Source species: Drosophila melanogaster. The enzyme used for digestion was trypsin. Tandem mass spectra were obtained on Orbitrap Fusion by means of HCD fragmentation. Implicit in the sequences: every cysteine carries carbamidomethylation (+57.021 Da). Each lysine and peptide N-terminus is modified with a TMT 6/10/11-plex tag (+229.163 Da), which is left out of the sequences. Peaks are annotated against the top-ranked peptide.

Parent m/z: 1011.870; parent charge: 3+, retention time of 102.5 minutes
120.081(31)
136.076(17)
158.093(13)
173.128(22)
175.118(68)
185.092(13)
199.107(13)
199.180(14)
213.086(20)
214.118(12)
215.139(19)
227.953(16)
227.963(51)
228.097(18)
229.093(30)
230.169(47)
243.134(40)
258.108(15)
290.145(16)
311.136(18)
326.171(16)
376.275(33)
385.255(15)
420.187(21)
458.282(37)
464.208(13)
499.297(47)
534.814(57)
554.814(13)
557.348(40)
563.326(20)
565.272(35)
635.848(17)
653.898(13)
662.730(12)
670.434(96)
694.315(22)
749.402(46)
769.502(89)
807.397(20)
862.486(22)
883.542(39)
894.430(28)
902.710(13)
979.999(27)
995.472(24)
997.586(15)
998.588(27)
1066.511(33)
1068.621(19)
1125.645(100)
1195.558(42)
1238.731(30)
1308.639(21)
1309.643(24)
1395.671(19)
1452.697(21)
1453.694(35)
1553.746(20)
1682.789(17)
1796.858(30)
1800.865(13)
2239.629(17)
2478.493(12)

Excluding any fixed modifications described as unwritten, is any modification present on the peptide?
No reportable modification.

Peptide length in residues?
It has 26 residues.

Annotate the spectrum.
imm(F) at 120.08; y1-NH3 at 158.09; y1 at 175.12; internal-VN at 214.12; internal-LE-CO at 215.14; internal-NN at 229.09; tag ion at 230.17; internal-LE at 243.13; internal-EQ at 258.11; y2 at 290.15; y3-NH3 at 420.19; b2 at 458.28; b3 at 557.35; y4 at 565.27; b4 at 670.43; y5 at 694.32; b5 at 769.50; y6 at 807.40; b6 at 883.54; y7 at 894.43; y8 at 995.47; b7 at 997.59; y9 at 1066.51; b8 at 1068.62; b9 at 1125.65; y10 at 1195.56; b10 at 1238.73; y11 at 1308.64; y11 M+1 at 1309.64; y12 at 1395.67; y13 at 1452.70; y13 M+1 at 1453.69; y14 at 1553.75; y15 at 1682.79

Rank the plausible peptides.
IDVLVNNAGILETGSIEATSLEQFDR, secure, 99%

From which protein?
LD44221p (CG11005, Q8SX57), residues 85 to 110.